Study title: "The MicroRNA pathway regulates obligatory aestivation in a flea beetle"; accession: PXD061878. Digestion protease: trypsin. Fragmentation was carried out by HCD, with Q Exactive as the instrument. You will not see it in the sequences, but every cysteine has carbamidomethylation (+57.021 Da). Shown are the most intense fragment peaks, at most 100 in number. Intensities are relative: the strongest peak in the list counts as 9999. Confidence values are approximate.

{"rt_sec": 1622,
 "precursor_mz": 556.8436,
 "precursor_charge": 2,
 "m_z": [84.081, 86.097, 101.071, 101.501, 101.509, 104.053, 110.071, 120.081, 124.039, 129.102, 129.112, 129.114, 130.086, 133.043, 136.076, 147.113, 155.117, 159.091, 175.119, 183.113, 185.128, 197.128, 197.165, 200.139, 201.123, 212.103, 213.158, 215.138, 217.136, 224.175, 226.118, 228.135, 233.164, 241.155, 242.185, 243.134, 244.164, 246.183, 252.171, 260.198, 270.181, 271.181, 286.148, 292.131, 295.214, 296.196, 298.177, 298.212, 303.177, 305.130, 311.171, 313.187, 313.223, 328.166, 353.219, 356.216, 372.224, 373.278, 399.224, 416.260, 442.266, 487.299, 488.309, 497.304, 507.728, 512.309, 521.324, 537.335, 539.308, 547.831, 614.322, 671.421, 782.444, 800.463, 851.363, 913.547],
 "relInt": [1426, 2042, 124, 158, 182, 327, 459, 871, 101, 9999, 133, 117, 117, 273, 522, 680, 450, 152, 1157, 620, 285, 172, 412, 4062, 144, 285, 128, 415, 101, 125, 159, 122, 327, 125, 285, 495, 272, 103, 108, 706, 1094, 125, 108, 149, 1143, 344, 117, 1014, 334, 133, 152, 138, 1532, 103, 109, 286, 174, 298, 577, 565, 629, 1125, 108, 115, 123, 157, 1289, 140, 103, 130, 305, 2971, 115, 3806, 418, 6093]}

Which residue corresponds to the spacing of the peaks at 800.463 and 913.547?
The gap is 113.084, which matches leucine or isoleucine (L/I), residue mass 113.084.

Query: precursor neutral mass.
The neutral mass is 1111.673 Da, from (m/z − 1.00728) × 2.

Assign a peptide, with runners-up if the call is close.
AKLELAALQR
Match probability: 99%

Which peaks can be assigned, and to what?
175.119 y1, 303.177 y2, 416.260 y3, 487.299 y4, 671.421 y6, 800.463 y7, 913.547 y8, 521.324 y9 2+, 200.139 b2, 313.223 b3, 442.266 b4, 286.148 y2-NH3, 183.113 b2-NH3, 295.214 b3-H2O, 296.196 b3-NH3, 537.335 b5-H2O, 185.128 internal LA, 215.138 internal LE-CO, 242.185 internal KL, 243.134 internal LE, 313.187 internal ALQ, 356.216 internal LEL, 84.081 immonium K-NH3, 86.097 immonium L/I, 101.071 immonium Q, 129.114 immonium R

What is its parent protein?
Staphylococcal nuclease domain-containing protein 1 (PSYICH_LOCUS7864, A0A9P0CYG5), residues 504 to 513.

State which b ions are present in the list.
b2, b3 and b4.

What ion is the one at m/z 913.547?
Ion y8 is the peak at m/z 913.547: the last 8 residues (LELAALQR), charge 1+.

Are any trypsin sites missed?
It contains 1, located after K2.